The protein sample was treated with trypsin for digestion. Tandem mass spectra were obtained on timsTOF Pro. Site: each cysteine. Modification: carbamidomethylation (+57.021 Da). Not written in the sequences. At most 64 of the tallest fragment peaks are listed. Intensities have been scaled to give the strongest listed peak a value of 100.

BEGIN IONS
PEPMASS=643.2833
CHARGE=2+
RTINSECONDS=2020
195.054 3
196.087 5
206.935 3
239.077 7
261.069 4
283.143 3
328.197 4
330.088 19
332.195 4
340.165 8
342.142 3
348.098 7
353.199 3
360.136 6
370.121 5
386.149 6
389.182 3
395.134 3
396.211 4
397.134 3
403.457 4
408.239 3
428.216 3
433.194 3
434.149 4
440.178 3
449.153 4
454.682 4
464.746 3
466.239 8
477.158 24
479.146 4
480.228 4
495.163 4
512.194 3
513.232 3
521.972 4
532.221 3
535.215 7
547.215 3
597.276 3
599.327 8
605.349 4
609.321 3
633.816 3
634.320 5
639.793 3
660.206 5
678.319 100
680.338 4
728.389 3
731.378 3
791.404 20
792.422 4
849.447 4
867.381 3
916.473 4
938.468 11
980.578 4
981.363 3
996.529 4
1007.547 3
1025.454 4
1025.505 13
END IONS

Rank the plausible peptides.
(+43.01)-GCSFLPDQYR [0.85]

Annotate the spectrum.
261.07 = b_2; 330.09 = b_3-H2O; 348.10 = b_3; 396.21 = y_6++; 466.24 = y_3; 477.16 = b_4-H2O; 495.16 = b_4; 678.32 = y_5; 791.40 = y_6; 938.47 = y_7; 1025.51 = y_8

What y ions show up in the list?
y3, y5, y6, y7 and y8.